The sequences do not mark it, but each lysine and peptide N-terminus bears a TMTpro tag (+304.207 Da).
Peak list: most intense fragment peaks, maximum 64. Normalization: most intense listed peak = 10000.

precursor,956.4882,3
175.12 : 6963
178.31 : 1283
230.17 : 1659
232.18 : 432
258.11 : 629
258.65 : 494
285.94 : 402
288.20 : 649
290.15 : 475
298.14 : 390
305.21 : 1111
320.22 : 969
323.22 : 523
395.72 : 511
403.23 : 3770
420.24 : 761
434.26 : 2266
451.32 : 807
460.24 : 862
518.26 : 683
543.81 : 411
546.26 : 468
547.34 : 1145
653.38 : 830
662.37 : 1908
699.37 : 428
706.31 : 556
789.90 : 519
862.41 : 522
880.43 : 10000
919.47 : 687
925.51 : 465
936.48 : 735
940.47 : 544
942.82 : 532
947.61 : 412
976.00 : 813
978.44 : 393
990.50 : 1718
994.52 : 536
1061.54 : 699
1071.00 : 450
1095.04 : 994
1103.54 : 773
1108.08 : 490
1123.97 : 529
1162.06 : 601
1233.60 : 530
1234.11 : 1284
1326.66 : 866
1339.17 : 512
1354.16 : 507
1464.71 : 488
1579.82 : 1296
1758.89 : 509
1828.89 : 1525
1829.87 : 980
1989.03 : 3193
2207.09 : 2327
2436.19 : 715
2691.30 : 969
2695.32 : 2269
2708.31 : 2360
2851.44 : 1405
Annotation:
175.12 y1
290.15 y2
403.23 y3
518.26 y4
880.43 y7
789.90 y13(2+)
1103.54 y19(2+)
434.26 b1
547.34 b2
662.37 b3
919.47 b5
990.50 b6
1061.54 b7
994.52 b15(2+)
862.41 y7-18
1095.04 y19-17(2+)
258.11 internal QE
706.31 internal PQHDLD
305.21 tag ion
Top candidate: EIDQEAAVEVSQLRDPQHDLDR, probability 99%
Precursor mass error: +1.6 ppm
Precursor neutral mass: 2866.443 Da
Residues the ladder does not order: Q4-E5, V8-E9, V10-D15, P16-H18

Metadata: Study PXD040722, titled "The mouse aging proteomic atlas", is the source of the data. The biological material was derived from Mus musculus. Experimental condition: strain: C57BL/6J; genotype: wild type; mixed in run: ages 6, 15, 24 and 30 months. Peptides were produced with trypsin as the protease. Instrument of acquisition: Orbitrap Fusion Lumos.